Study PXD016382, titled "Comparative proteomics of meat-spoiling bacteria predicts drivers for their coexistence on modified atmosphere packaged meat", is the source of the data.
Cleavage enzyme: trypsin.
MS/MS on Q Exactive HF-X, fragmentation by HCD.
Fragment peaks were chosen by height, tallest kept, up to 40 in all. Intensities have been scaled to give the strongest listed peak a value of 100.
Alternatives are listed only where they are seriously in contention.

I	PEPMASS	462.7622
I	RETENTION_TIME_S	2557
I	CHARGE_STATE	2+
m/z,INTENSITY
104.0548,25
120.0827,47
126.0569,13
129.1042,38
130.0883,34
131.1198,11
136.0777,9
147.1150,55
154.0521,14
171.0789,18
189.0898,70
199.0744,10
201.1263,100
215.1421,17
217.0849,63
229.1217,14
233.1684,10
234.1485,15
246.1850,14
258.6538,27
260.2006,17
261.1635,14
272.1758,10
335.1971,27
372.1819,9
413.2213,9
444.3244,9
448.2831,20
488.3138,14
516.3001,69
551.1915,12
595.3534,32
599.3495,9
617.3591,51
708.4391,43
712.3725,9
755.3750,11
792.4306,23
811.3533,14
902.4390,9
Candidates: {"SELFLTSK": "99%"}
Modified residues: none | Calculated mass: 923.4964 Da | Mass error: +14.5 ppm | Bond coverage: 6 of 7 | Measured neutral mass: 923.510 Da | Order not fixed by the main ion series: S1-E2
Peak labels:
mz,ion
120.0827,imm F
129.1042,y1-18
130.0883,y1-17
147.1150,y1
189.0898,a2
199.0744,b2-18
215.1421,LT internal
217.0849,b2
233.1684,LF-28 internal
234.1485,y2
261.1635,LF internal
335.1971,y3
448.2831,y4
595.3534,y5
708.4391,y6